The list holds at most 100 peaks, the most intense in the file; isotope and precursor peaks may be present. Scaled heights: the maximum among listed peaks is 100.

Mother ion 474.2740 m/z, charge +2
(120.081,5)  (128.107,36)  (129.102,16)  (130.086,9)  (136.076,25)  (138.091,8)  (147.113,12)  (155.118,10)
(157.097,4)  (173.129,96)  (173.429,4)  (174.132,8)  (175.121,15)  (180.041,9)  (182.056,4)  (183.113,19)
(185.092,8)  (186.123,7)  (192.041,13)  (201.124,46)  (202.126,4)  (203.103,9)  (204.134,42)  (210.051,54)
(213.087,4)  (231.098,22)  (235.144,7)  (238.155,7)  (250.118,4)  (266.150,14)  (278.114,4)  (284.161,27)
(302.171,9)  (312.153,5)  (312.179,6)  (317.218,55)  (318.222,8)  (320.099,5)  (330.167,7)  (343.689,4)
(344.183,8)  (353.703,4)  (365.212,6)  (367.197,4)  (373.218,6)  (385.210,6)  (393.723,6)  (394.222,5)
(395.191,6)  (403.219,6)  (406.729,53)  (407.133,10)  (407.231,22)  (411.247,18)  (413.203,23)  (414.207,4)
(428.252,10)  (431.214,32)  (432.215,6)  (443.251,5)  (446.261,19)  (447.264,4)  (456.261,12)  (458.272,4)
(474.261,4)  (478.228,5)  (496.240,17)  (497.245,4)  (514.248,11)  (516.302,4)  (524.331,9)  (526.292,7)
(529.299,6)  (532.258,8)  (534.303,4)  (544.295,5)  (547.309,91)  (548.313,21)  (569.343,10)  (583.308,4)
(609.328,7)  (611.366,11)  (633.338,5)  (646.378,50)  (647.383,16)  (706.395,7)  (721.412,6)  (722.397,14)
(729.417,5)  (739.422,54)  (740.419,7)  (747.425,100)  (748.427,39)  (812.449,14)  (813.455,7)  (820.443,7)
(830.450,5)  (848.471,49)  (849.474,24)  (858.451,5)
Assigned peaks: 129.10 [y1-H2O]; 130.09 [y1-NH3]; 147.11 [y1]; 173.13 [a2]; 174.13 [a2 isotope]; 183.11 [b2-H2O]; 185.09 [int TT-H2O]; 186.12 [y2-H2O]; 201.12 [b2]; 202.13 [b2 isotope]; 203.10 [int TT]; 204.13 [y2]; 213.09 [int TE-H2O]; 231.10 [int TE]; 284.16 [b3-H2O]; 302.17 [b3]; 312.15 [int VTE-H2O]; 317.22 [y3]; 318.22 [y3 isotope]; 330.17 [int VTE]; 344.18 [int TEI]; 365.21 [y7-H2O++]; 403.22 [int TTVT]; 428.25 [y4-H2O]; 431.21 [int TVTE]; 432.22 [int TVTE isotope]; 443.25 [int VTEI]; 446.26 [y4]; 447.26 [y4 isotope]; 529.30 [y5-H2O]; 547.31 [y5]; 548.31 [y5 isotope]; 646.38 [y6]; 647.38 [y6 isotope]; 729.42 [y7-H2O]; 747.43 [y7]; 748.43 [y7 isotope]; 848.47 [y8]; 849.47 [y8 isotope]
Leading candidate: VTTVTEIGK [firm, 99%]
PTMs: none | Elemental formula: C41H74N10O15 | Calculated monoisotopic mass: 946.5335 Da | Error: -0.1 ppm | Cleavages seen: 8 of 8 | Species: Homo sapiens | Observed mass: 946.533 Da | Stretches of unproven order: none

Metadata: The sample material stems from Homo sapiens. The study asks how the antiviral protein viperin affects cholesterol biosynthesis and which proteins it binds. FLAG-tagged viperin or empty vector was expressed in HEK293T cells, and anti-FLAG immunoprecipitates were analysed by label-free proteomics in triplicate to define the viperin interactome. The sample: strain: HEK293T; material: cells; genotype: 3x-FLAG empty vector; treatment: anti-FLAG pull-down; extract: anti-FLAG immunoprecipitation. Proteins were subjected to digestion with trypsin. Instrument: Orbitrap Fusion; fragmentation: HCD.